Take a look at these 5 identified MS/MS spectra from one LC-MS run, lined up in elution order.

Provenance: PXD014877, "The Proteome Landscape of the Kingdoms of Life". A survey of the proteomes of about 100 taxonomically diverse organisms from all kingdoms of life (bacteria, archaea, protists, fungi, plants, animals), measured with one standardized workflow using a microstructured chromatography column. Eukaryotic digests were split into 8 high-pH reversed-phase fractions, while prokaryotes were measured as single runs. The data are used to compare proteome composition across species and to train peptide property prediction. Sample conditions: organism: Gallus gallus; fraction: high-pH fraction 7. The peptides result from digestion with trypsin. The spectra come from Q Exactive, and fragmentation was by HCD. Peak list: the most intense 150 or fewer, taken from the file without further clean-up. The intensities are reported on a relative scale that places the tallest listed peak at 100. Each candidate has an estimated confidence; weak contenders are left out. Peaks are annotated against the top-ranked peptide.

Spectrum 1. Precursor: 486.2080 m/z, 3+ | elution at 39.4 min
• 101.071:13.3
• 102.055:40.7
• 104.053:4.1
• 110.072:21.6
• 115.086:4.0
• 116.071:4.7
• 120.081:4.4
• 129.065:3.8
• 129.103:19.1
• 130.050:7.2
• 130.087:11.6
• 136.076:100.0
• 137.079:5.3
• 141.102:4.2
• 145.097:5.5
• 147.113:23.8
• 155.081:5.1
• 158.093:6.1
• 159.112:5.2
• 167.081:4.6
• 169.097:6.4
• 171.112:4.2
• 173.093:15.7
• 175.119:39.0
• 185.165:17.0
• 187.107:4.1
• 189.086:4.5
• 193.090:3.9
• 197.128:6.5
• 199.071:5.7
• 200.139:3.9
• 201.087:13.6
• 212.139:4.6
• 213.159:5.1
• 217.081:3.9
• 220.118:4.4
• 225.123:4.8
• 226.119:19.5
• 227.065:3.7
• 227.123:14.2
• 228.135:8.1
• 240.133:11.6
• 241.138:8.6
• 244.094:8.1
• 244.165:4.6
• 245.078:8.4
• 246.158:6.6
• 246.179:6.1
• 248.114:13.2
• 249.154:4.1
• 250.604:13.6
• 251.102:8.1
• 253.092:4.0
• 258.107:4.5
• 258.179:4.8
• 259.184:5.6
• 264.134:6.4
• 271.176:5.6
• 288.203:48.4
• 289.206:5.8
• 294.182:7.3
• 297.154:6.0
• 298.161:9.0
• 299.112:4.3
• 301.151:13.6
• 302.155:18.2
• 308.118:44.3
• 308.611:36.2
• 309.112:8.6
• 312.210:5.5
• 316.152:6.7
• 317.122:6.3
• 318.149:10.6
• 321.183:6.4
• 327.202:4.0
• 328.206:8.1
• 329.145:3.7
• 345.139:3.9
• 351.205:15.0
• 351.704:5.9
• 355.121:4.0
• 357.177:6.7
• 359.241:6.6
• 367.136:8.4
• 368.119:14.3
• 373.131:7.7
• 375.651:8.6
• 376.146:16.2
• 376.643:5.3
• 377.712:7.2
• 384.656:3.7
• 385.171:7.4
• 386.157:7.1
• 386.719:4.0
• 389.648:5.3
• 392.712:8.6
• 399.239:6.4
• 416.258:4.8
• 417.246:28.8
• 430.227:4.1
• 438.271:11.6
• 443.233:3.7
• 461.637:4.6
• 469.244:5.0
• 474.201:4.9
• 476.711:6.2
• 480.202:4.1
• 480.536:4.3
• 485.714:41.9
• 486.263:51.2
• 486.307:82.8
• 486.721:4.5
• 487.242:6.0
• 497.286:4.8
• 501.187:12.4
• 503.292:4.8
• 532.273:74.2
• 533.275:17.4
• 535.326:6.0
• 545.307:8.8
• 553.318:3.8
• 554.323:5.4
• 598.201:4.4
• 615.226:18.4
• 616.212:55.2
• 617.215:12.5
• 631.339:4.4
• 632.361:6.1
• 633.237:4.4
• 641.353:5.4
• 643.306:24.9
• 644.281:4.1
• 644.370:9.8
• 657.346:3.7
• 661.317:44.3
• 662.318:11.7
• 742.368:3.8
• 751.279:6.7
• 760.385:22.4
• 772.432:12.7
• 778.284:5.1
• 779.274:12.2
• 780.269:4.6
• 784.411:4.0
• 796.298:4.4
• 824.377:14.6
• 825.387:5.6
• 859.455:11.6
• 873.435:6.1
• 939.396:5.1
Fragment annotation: 175.119 y1 +R, 288.203 y2 +I, 417.246 y3 +E, 532.273 y4 +D, 661.317 y5 +E, 824.377 y6 +Y, 633.237 b5, 317.122 b5++, 796.298 b6 +Y, 158.093 y1-NH3, 271.176 y2-NH3, 399.239 y3-H2O, 643.306 y5-H2O, 248.114 b2-H2O, 385.171 b3-H2O, 386.157 b3-NH3, 193.090 b3-H2O++, 501.187 b4-NH3, 250.604 b4-H2O++, 615.226 b5-H2O, 616.212 b5-NH3, 308.118 b5-H2O++, 308.611 b5-NH3++, 778.284 b6-H2O, 779.274 b6-NH3, 389.648 b6-H2O++, 101.071 a1, 480.202 parent-H2O+++, 480.536 parent-NH3+++, 217.081 internal ED-CO, 227.065 internal ED-H2O, 245.078 internal ED, 253.092 internal HD, 368.119 internal HDD, 102.055 Imm-E, 110.072 Imm-H, 136.076 Imm-Y, 137.079 Imm-Y 13C, 289.206 y2 13C, 309.112 b5-NH3++ 13C, 533.275 y4 13C, 617.215 b5-NH3 13C, 662.318 y5 13C, 825.387 y6 13C
Possible peptides:
* QHHDDYEDEIR - 99%
Modified residues: none; Precursor mass error: +0.5 ppm; Bond coverage: 6 of 10; Protein match: Carboxypeptidase D (CPD, A0A8V1AK78); Residues whose order the peaks leave open: Q1-D5

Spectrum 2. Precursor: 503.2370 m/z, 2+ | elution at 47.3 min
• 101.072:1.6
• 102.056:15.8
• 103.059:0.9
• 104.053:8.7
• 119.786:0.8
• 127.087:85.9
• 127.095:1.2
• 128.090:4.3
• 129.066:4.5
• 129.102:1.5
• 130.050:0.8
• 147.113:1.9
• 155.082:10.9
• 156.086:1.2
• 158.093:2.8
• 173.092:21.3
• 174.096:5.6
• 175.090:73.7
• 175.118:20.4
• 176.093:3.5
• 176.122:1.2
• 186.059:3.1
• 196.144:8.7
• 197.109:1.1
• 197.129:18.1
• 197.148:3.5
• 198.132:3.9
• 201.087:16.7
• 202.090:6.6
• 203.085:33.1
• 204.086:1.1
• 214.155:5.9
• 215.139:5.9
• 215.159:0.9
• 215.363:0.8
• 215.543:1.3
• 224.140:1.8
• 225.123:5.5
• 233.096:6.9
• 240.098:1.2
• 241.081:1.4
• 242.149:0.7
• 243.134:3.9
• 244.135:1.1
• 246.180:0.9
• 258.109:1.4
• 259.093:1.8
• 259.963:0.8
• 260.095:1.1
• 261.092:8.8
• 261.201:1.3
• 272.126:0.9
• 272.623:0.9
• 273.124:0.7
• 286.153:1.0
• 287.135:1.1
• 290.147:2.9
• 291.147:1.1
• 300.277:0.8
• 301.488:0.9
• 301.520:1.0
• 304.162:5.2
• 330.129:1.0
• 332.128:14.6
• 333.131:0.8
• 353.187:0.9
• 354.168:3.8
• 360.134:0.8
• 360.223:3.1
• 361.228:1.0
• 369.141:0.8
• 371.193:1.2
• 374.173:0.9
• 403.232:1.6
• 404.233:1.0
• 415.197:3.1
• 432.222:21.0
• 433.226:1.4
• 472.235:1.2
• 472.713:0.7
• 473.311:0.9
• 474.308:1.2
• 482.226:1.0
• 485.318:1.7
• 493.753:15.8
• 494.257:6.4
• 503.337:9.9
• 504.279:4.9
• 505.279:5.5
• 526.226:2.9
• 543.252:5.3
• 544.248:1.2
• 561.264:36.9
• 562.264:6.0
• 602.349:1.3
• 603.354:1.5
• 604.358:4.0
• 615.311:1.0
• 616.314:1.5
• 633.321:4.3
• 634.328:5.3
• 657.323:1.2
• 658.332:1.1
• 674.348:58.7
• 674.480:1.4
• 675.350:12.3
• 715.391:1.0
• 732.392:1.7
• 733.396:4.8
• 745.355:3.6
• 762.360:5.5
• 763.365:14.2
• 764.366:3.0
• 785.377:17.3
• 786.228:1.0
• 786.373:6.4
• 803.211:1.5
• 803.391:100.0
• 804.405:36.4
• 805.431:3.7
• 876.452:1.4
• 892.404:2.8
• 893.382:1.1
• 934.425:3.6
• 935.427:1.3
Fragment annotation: 175.118 y1 +R, 304.162 y2 +E, 432.222 y3 +Q, 561.264 y4 +E, 674.348 y5 +L, 803.391 y6 +E, 934.425 y7 +M, 203.085 b2 +AM, 332.128 b3 +E, 158.093 y1-NH3, 286.153 y2-H2O, 287.135 y2-NH3, 415.197 y3-NH3, 543.252 y4-H2O, 272.126 y4-H2O++, 272.623 y4-NH3++, 657.323 y5-NH3, 785.377 y6-H2O, 175.090 a2, 215.139 internal EL-CO, 225.123 internal EL-H2O, 233.096 internal ME-CO, 240.098 internal EQ-H2O, 243.134 internal EL, 258.109 internal EQ, 261.092 internal ME, 371.193 internal LEQ, 374.173 internal MEL, 101.072 Imm-Q, 102.056 Imm-E, 104.053 Imm-M, 103.059 Imm-E 13C, 176.093 a2 13C, 176.122 y1 13C, 204.086 b2 13C, 244.135 internal EL 13C, 333.131 b3 13C, 433.226 y3 13C, 562.264 y4 13C, 675.350 y5 13C, 786.373 y6-H2O 13C, 935.427 y7 13C
Possible peptides:
* AMELEQER - 99%
Modified residues: none; Precursor mass error: -0.2 ppm; Bond coverage: 7 of 7; Protein match: Moesin (MSN, A0A1D5NYK7); Residues whose order the peaks leave open: none

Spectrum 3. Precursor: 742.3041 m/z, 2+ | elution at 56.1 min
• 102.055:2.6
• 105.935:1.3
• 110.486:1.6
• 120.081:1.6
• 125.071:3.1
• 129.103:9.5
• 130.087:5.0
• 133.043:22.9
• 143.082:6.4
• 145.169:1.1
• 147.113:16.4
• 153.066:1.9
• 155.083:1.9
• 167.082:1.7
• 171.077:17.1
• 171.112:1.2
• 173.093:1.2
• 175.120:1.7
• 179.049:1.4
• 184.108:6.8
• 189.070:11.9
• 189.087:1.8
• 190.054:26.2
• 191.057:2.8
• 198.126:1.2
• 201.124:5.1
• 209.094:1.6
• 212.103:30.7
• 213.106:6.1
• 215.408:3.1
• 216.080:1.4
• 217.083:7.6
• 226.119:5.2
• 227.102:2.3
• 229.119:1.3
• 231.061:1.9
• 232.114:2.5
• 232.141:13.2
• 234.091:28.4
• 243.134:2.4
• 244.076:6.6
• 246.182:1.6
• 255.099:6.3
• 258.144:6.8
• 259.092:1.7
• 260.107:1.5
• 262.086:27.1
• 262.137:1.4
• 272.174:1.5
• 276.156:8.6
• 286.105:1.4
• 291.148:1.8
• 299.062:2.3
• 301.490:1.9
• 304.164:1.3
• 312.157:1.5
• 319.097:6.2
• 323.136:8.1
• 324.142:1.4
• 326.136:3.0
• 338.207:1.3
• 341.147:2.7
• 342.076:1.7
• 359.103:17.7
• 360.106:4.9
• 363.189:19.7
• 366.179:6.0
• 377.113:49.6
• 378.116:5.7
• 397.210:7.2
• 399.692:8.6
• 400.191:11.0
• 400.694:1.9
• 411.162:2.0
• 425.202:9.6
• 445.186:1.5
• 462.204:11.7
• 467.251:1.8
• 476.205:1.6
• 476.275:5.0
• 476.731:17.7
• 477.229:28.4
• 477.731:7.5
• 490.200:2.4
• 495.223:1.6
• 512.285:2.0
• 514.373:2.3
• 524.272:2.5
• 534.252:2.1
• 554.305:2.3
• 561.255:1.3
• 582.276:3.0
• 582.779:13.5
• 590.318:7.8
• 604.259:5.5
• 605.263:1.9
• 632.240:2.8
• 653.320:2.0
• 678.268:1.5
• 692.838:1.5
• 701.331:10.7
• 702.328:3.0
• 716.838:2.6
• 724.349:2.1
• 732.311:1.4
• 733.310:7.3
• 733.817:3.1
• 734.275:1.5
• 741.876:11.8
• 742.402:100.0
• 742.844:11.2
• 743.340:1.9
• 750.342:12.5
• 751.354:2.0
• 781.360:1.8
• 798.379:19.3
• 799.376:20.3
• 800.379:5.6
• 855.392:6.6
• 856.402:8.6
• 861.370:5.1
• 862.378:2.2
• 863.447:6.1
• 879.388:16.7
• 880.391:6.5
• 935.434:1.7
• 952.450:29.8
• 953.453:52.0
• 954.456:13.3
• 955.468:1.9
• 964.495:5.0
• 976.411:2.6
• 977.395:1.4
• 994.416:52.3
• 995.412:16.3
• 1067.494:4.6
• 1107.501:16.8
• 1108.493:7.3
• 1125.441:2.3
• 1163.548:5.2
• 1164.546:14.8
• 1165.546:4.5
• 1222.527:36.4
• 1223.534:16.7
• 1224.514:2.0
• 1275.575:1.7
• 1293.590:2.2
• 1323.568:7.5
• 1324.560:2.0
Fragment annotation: 147.113 y1 +K, 276.156 y2 +E, 363.189 y3 +S, 476.275 y4 +L, 590.318 y5 +N, 750.342 y6 +C[+57.0215], 879.388 y7 +E, 994.416 y8 +D, 1107.501 y9 +I, 1222.527 y10 +D, 1323.568 y11 +T, 262.086 b2 +C[+57.0215]T, 377.113 b3 +D, 490.200 b4 +I, 129.103 y1-H2O, 130.087 y1-NH3, 258.144 y2-H2O, 861.370 y7-H2O, 976.411 y8-H2O, 977.395 y8-NH3, 244.076 b2-H2O, 359.103 b3-H2O, 133.043 a1, 234.091 a2, 462.204 a4, 189.087 internal TD-CO, 201.124 internal LS, 217.083 internal TD, 229.119 internal DI, 102.055 Imm-E, 360.106 b3-H2O 13C, 378.116 b3 13C, 862.378 y7-H2O 13C, 880.391 y7 13C, 995.412 y8 13C, 1223.534 y10 13C, 1324.560 y11 13C
Possible peptides:
* C[+57.0215]TDIDEC[+57.0215]NLSEK - 99%
Modified residues: carbamidomethylation on C1 and carbamidomethylation on C7; Precursor mass error: -2.0 ppm; Bond coverage: 11 of 11; Protein match: Cysteine rich with EGF like domains 2 (CRELD2, A0A8V0Y1R9); Residues whose order the peaks leave open: none

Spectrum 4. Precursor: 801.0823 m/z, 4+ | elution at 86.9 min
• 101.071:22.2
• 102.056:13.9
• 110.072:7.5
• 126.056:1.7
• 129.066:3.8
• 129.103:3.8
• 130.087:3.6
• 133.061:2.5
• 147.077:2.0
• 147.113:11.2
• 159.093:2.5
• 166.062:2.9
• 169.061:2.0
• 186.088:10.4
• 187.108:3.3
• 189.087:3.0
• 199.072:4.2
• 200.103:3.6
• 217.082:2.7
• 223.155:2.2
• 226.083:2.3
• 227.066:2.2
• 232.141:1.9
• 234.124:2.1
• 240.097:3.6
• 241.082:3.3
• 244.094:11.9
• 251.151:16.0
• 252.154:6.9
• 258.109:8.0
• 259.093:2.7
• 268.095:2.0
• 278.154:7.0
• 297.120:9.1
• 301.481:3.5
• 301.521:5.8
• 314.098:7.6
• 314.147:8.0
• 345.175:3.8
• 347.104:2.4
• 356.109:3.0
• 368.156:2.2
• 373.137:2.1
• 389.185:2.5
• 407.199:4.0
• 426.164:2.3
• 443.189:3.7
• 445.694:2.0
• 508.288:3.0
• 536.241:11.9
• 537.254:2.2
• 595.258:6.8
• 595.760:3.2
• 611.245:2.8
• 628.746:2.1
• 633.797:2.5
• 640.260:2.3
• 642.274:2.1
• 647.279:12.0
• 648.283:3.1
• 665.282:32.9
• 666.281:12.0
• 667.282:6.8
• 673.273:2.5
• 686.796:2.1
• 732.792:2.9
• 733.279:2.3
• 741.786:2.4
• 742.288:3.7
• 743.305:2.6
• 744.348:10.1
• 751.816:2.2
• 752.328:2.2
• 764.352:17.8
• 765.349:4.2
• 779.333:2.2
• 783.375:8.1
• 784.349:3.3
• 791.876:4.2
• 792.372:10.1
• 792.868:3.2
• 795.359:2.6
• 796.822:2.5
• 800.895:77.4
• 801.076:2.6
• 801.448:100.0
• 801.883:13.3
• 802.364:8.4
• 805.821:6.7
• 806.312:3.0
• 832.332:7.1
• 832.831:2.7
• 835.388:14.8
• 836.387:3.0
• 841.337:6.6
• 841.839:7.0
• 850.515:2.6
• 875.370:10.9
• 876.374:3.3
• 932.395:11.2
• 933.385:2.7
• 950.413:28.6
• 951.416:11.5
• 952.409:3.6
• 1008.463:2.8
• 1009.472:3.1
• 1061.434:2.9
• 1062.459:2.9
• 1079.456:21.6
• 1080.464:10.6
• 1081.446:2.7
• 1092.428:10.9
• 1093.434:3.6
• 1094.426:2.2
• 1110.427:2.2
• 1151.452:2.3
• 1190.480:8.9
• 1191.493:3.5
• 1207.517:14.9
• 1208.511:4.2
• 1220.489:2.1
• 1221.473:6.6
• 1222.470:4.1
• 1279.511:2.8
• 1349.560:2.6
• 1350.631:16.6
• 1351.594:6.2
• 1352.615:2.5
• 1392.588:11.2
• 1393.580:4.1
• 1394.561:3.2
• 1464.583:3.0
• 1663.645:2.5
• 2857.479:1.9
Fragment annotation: 147.113 y1 +K, 278.154 y2 +M, 407.199 y3 +E, 536.241 y4 +E, 764.352 y6 +VE, 835.388 y7 +A, 1079.456 y9 +ED, 1207.517 y10 +Q, 1392.588 y12 +GQ, 1220.489 y21++, 217.082 b2 +ES, 665.282 b6, 950.413 b9 +PMG, 1110.427 b10 +C[+57.0215], 741.786 b13++ +EQD, 805.821 b14++ +Q, 841.337 b15++ +A, 129.103 y1-H2O, 130.087 y1-NH3, 389.185 y3-H2O, 933.385 y8-NH3, 1061.434 y9-H2O, 1190.480 y10-NH3, 595.258 y10-H2O++, 751.816 y13-H2O++, 752.328 y13-NH3++, 199.072 b2-H2O, 314.098 b3-H2O, 647.279 b6-H2O, 875.370 b8-H2O, 932.395 b9-H2O, 1092.428 b10-H2O, 1221.473 b11-H2O, 611.245 b11-H2O++, 733.279 b13-NH3++, 1663.645 b15-H2O, 832.332 b15-H2O++, 102.056 a1, 189.087 a2, 796.822 parent-NH3++++, 186.088 internal QG, 200.103 internal QA, 240.097 internal EQ-H2O, 241.082 internal EE-H2O, 244.094 internal QD, 258.109 internal EQ, 259.093 internal EE, 314.147 internal QGQ, 347.104 internal GC[+57.0215]E, 373.137 internal EQD, 443.189 internal QDQA, 101.071 Imm-Q, 110.072 Imm-H, 595.760 y10-H2O++ 13C, 648.283 b6-H2O 13C, 666.281 b6 13C, 667.282 b6 13C2, 742.288 b13++ 13C, 765.349 y6 13C, 832.831 b15-H2O++ 13C, 836.387 y7 13C, 841.839 b15++ 13C, 876.374 b8-H2O 13C, 951.416 b9 13C, 1080.464 y9 13C, 1093.434 b10-H2O 13C, 1191.493 y10-NH3 13C, 1208.511 y10 13C, 1222.470 b11-H2O 13C, 1393.580 y12 13C
Possible peptides:
* ESDPVHPMGC[+57.0215]EQDQAQGQQEDAVEEEMK - 99%
Modified residues: carbamidomethylation on C10; Precursor mass error: +1.0 ppm; Bond coverage: 17 of 27; Protein match: Mono-ADP ribosylhydrolase 2 (MACROD2, A0A8V0ZC75); Residues whose order the peaks leave open: E1-S2, D3-H6, M8-G9, E11-D13, G17-Q18, E20-D21, V23-E24

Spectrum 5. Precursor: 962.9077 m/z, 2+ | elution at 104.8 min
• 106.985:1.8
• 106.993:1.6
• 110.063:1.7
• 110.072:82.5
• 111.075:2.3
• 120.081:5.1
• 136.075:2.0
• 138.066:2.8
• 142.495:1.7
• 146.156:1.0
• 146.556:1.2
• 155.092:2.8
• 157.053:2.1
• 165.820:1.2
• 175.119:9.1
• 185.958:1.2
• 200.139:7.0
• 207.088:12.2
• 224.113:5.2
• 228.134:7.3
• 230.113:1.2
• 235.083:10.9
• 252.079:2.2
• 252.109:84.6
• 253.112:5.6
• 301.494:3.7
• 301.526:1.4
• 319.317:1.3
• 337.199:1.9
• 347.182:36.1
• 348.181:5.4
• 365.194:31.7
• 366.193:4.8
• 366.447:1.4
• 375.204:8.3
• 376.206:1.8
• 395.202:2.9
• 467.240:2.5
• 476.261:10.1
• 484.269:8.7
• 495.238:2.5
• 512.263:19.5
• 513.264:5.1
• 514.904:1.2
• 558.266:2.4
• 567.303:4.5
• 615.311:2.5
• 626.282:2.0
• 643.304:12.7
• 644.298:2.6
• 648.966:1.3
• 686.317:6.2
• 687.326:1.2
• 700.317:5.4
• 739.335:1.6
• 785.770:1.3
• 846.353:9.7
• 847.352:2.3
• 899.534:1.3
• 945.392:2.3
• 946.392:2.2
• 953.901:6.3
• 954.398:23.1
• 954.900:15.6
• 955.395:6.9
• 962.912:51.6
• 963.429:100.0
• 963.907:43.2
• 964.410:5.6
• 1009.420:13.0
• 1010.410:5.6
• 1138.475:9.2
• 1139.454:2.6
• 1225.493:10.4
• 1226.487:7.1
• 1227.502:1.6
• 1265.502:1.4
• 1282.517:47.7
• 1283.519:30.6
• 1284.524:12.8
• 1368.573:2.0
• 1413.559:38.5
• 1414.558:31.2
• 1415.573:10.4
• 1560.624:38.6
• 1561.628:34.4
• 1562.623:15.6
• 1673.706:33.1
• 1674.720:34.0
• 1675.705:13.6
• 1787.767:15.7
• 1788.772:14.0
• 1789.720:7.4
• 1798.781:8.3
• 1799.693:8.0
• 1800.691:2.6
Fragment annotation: 175.119 y1 +R, 395.202 y3 +GY, 558.266 y4 +Y, 686.317 y6 +GA, 846.353 y7 +C[+57.0215], 1009.420 y8 +Y, 1138.475 y9 +E, 1225.493 y10 +S, 1282.517 y11 +G, 1413.559 y12 +M, 1560.624 y13 +F, 1673.706 y14 +L, 1787.767 y15 +N, 252.109 b2 +HN, 365.194 b3 +L, 512.263 b4 +F, 643.304 b5 +M, 700.317 b6 +G, 1265.502 y11-NH3, 235.083 b2-NH3, 347.182 b3-H2O, 495.238 b4-NH3, 626.282 b5-NH3, 224.113 a2, 337.199 a3, 484.269 a4, 615.311 a5, 953.901 parent-H2O++, 954.398 parent-NH3++, 962.912 parent++, 200.139 internal NL-CO, 228.134 internal NL, 375.204 internal NLF, 110.072 Imm-H, 120.081 Imm-F, 136.075 Imm-Y, 111.075 Imm-H 13C, 253.112 b2 13C, 366.193 b3 13C, 376.206 internal NLF 13C, 513.264 b4 13C, 687.326 y6 13C, 847.352 y7 13C, 954.900 parent-NH3++ 13C, 955.395 parent-NH3++ 13C2, 1226.487 y10 13C, 1283.519 y11 13C, 1284.524 y11 13C2, 1414.558 y12 13C, 1415.573 y12 13C2, 1561.628 y13 13C, 1562.623 y13 13C2, 1674.720 y14 13C, 1788.772 y15 13C
Possible peptides:
* HNLFMGSEYC[+57.0215]GAYGYR - 99%
Modified residues: carbamidomethylation on C10; Precursor mass error: -1.2 ppm; Bond coverage: 13 of 15; Residues whose order the peaks leave open: G11-A12, G14-Y15